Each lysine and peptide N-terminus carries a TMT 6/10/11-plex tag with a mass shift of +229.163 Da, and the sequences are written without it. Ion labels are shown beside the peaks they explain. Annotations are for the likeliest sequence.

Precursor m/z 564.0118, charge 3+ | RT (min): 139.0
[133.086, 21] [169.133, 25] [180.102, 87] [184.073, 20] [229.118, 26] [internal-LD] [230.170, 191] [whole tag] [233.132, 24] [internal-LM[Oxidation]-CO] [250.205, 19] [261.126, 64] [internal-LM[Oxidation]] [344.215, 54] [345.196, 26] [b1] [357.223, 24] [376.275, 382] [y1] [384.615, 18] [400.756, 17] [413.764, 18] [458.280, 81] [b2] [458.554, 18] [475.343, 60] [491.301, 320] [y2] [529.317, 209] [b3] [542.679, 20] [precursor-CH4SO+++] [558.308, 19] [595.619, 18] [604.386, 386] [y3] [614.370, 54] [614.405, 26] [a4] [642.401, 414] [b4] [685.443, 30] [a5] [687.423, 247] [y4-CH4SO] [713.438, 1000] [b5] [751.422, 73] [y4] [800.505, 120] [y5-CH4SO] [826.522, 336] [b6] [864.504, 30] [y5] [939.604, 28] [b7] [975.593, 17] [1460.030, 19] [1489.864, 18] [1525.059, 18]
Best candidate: DLALAILM[Oxidation]LDK - 99%
PTMs: oxidation on M8 | Share of listed intensity explained: 88% | Bonds covered: 10 of 10 | Order not shown by the fragments: none

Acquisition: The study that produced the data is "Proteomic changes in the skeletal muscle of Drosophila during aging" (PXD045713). The origin of the sample is Drosophila melanogaster. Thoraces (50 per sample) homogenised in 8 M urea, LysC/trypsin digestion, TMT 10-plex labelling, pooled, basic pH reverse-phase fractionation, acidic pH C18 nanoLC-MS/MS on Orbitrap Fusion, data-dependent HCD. The sample: run type: fraction series; strain: w1118; material: thorax (skeletal muscle), male; mixed conditions: age 1 week and 8 weeks; fraction: 10. The proteins underwent trypsin digestion. Instrument and fragmentation method: Orbitrap Fusion, HCD.